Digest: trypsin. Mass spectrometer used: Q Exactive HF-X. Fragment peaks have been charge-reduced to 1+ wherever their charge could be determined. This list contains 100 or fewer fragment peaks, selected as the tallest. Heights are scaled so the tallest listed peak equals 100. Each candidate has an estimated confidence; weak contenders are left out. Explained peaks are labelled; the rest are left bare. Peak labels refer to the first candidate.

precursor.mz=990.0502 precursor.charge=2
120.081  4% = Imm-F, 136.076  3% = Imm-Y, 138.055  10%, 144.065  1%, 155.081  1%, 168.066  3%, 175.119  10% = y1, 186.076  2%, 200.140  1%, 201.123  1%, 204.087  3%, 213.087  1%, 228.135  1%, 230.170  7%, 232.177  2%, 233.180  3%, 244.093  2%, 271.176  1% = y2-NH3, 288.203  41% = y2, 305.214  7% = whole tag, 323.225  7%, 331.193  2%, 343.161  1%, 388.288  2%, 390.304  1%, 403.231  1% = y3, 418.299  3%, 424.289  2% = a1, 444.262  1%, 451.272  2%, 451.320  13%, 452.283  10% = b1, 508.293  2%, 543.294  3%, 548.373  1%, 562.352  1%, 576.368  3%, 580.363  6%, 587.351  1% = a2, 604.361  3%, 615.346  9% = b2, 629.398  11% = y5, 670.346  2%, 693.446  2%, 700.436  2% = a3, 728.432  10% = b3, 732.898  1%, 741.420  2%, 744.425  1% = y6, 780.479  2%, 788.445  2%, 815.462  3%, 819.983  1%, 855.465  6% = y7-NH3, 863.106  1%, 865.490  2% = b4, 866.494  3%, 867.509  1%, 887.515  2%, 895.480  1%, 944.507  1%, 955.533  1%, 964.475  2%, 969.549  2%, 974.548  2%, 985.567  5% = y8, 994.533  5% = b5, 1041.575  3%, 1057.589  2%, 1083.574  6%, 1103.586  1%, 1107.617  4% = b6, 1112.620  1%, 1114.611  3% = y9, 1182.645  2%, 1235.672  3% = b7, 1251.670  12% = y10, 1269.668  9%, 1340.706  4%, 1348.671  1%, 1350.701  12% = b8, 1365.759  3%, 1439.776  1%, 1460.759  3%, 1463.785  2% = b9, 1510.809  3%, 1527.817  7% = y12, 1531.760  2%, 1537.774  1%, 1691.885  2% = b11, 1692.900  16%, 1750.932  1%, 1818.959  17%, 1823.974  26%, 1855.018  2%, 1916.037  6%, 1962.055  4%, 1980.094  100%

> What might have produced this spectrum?
(+304.21)-FYIHEIQDLIDIR, probability 99%